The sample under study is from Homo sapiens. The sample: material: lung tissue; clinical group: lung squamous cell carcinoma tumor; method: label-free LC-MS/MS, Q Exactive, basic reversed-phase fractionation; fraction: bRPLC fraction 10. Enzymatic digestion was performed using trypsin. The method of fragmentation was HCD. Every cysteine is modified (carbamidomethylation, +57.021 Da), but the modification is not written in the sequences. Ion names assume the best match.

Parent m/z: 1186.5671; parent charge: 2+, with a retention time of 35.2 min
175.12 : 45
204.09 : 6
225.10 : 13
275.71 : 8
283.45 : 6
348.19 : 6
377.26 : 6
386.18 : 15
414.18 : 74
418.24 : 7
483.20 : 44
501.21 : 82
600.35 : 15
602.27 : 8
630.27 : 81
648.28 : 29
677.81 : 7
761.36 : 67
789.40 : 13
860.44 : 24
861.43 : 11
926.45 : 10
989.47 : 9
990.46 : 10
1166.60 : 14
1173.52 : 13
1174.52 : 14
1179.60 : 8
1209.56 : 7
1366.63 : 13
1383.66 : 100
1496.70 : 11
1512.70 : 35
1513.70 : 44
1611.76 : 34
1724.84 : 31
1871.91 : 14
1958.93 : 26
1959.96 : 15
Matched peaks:
- 175.12: y(1) +R
- 418.24: y(3) +KD
- 789.40: y(6) +AWN
- 926.45: y(7) +H
- 1173.52: y(9) +SC
- 1383.66: y(11) +PI
- 1512.70: y(12) +E
- 1611.76: y(13) +V
- 1724.84: y(14) +L
- 1871.91: y(15) +F
- 1958.93: y(16) +S
- 414.18: b(3) +(+42.01)-AYH
- 501.21: b(4) +S
- 648.28: b(5) +F
- 761.36: b(6) +L
- 860.44: b(7) +V
- 989.47: b(8) +E
- 1366.63: y(11)-NH3
- 483.20: b(4)-H2O
- 630.27: b(5)-H2O
- 386.18: a(3)
- 225.10: int. HS
- 348.19: int. SFL
- 1174.52: y(9) M+1
- 1513.70: y(12) M+1
Call: (+42.01)-AYHSFLVEPISCHAWNKDR, secure
PTMs: acetylation on the N-terminus; Monoisotopic mass: 2371.1168 Da; Intensity explained: 87%; Bonds covered: 11 of 18; From protein: Actin-related protein 2/3 complex subunit 1B (ARPC1B, O15143); Protein's organism: Homo sapiens; Residues whose order the peaks leave open: A1-H3, P9-I10, S11-C12, A14-N16, K17-D18